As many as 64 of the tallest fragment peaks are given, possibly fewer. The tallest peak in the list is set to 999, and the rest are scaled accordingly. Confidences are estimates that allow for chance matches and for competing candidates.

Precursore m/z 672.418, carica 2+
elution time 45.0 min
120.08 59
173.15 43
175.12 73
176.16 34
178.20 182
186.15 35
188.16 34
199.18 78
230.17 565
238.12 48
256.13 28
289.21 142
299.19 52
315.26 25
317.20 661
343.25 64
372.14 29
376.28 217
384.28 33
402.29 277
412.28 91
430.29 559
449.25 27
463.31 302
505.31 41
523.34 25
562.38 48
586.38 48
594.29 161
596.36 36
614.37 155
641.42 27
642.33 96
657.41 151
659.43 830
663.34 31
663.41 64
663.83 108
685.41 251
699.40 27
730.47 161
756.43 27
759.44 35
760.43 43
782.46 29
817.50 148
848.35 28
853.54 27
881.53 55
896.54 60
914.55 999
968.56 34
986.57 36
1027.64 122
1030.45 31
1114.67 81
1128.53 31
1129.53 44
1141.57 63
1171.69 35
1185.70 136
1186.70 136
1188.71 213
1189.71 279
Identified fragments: 230.17 is whole tag, 238.12 is int PSA-H2O, 256.13 is int PSA, 289.21 is a1, 317.20 is b1, 376.28 is y1, 402.29 is a2, 412.28 is b2-H2O, 430.29 is b2, 463.31 is y2, 505.31 is y8-H2O²⁺, 562.38 is y3, 586.38 is a4, 596.36 is b4-H2O, 614.37 is b4, 641.42 is y4-H2O, 657.41 is a5, 659.43 is y4, 663.41 is precursor-H2O²⁺, 685.41 is b5, 730.47 is y5, 782.46 is b6, 817.50 is y6, 853.54 is a7, 881.53 is b7, 896.54 is y7-H2O, 914.55 is y7, 968.56 is b8, 1027.64 is y8
Best hit: (tmt)-SLPSAPVSK(tmt)
Match confidence: confident
Modified residues: a TMT 6/10/11-plex tag on the N-terminus and a TMT 6/10/11-plex tag on K9; Molecular formula: C55[13C]8H108N12[15N]2O17; Intensity explained: 72%; Source protein: Leucine-rich repeat-containing protein 3 (Lrrc3, P59034); Location: 242-250; Organism: Mus musculus; Measured neutral mass: 1342.821 Da; Residues the ladder does not order: none

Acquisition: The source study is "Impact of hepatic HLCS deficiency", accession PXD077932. The sample was obtained from Mus musculus. Digestion protease: trypsin. Which instrument and fragmentation? Orbitrap Fusion Lumos and HCD.